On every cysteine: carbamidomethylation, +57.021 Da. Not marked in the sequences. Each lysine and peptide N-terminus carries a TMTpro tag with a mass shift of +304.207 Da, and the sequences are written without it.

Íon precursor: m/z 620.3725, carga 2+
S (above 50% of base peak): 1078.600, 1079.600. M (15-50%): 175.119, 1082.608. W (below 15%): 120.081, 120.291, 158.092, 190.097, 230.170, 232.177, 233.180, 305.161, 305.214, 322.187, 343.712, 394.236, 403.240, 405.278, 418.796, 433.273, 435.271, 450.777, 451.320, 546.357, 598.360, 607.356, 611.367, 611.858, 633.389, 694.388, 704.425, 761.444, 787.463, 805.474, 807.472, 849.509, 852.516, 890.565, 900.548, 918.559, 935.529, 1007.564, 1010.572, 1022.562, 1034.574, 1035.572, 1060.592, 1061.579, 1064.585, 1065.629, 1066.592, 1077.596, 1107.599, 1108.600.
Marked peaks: [(120.08, "immonium F"), (158.09, "y1-NH3"), (175.12, "y1"), (305.16, "y2-NH3"), (305.21, "whole tag"), (322.19, "y2"), (405.28, "a1"), (433.27, "b1"), (435.27, "y3"), (546.36, "b2"), (607.36, "y5"), (611.37, "p-H2O 2+"), (611.86, "p-NH3 2+"), (633.39, "b3"), (694.39, "y6"), (704.43, "b4"), (787.46, "b5-H2O"), (805.47, "b5"), (807.47, "y7"), (890.57, "a6"), (900.55, "b6-H2O"), (918.56, "b6"), (1065.63, "b7")]
Peptide call: QLSATIFR (near certain, 99%)
PTMs: only the fixed ones | Monoisotopic mass: 1238.7308 Da | Error: -0.3 ppm | Share of listed intensity explained: 32% | Protein's organism: Mus musculus | Neutral mass: 1238.730 Da

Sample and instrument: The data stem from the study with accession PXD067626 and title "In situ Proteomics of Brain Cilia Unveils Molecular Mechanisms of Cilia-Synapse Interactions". Taxonomy: Mus musculus. Sample details: extract: streptavidin-enriched biotinylated proteins; fraction: fraction 10. The protease used was trypsin. The data were collected using HCD fragmentation.